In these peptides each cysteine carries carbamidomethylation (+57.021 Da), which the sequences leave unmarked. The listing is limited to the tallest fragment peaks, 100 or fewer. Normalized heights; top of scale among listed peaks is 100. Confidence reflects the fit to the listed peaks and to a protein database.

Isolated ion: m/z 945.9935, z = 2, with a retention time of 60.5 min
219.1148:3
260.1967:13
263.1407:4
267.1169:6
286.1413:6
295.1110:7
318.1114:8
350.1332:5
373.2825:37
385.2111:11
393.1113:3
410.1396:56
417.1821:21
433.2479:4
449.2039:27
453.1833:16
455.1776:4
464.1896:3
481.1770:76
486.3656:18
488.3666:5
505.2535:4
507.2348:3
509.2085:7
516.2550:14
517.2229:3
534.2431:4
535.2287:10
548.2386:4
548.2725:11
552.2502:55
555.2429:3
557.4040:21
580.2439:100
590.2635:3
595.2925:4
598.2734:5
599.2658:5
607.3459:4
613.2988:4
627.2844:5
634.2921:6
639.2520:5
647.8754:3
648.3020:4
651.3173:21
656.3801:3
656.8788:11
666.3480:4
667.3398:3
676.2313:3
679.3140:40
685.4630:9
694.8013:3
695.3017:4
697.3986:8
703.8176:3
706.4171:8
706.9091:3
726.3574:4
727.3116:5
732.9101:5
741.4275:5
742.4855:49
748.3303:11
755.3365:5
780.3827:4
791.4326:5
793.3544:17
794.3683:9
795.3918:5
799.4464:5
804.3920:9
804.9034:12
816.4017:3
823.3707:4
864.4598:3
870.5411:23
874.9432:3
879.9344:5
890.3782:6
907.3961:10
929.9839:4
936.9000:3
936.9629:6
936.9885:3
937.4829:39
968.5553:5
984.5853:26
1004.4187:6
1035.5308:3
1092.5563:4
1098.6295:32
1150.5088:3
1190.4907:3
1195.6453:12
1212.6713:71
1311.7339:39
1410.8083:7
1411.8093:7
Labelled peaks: y2 at 260.1967; a2 at 267.1169; int(DAV) at 286.1413; b2 at 295.1110; int(MDA) at 318.1114; y3 at 373.2825; int(DAVV) at 385.2111; b3 at 410.1396; int(MDAV) at 417.1821; a4 at 453.1833; b4 at 481.1770; y4 at 486.3656; a5 at 552.2502; y5 at 557.4040; b5 at 580.2439; a6 at 651.3173; y12^2 at 656.3801; b6 at 679.3140; y6 at 685.4630; y13-NH3^2 at 697.3986; y14-NH3^2 at 732.9101; y14^2 at 741.4275; y7 at 742.4855; b7 at 793.3544; y16^2 at 864.4598; y8 at 870.5411; b8-NH3 at 890.3782; b8 at 907.3961; prec-H2O^2 at 936.9885; prec-NH3^2 at 937.4829; y9 at 984.5853; b9-NH3 at 1004.4187; y10 at 1098.6295; y11-NH3 at 1195.6453; y11 at 1212.6713; y12 at 1311.7339; y13 at 1410.8083; y13 13C at 1411.8093
Best hit: YMDAVVNNNQGQALLLK - secure
Monoisotopic mass: 1889.9669 Da
Mass error: +2.9 ppm
Bond coverage: 15 of 16
Neutral mass: 1889.972 Da
Order not fixed by the main ion series: L16-K17

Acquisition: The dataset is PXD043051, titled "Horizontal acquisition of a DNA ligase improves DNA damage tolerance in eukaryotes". organism=Adineta vaga. Sample details: material: whole animal soluble protein extract. Proteolytic enzyme: trypsin. Instrument used: timsTOF Pro.